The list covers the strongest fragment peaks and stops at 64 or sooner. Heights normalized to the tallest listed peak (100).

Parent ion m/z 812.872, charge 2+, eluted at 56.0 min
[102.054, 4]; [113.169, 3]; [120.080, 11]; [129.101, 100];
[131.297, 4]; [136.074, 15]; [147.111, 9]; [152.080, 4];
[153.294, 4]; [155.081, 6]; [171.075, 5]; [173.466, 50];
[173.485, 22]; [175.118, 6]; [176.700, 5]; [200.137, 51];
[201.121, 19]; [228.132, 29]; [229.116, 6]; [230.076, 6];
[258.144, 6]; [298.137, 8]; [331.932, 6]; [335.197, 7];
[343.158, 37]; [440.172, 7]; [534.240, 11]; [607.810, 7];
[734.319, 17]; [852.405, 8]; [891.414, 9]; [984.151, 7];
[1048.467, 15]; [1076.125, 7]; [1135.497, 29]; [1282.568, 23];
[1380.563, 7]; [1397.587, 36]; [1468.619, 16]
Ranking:
1) (cam)-VADFSSNLAEEEEK (confidence 0.70)
Marked peaks: 129.101 a1+, 200.137 a2+, 343.158 b3+, 1397.587 y12+, 1135.497 y10+, 228.132 b2+, 1282.568 y11+, 734.319 y6+, 1468.619 y13+, 1048.467 y9+, 120.080 Imm-F, 534.240 y4+, 147.111 y1+, 891.414 b8+, 1380.563 y12-NH3+, 258.144 y2-H2O+, 102.054 Imm-E

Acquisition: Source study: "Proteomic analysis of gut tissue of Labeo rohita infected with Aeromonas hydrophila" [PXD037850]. The sample analysed here came from Labeo rohita. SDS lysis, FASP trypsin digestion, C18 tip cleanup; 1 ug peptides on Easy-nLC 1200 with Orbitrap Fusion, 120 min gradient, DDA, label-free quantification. Sample conditions: material: intestine tissue; treatment: vehicle (PBS injection); time: 48 hours post infection. The digestion used trypsin. Peptides were fragmented with HCD and the spectra were recorded on Orbitrap Fusion.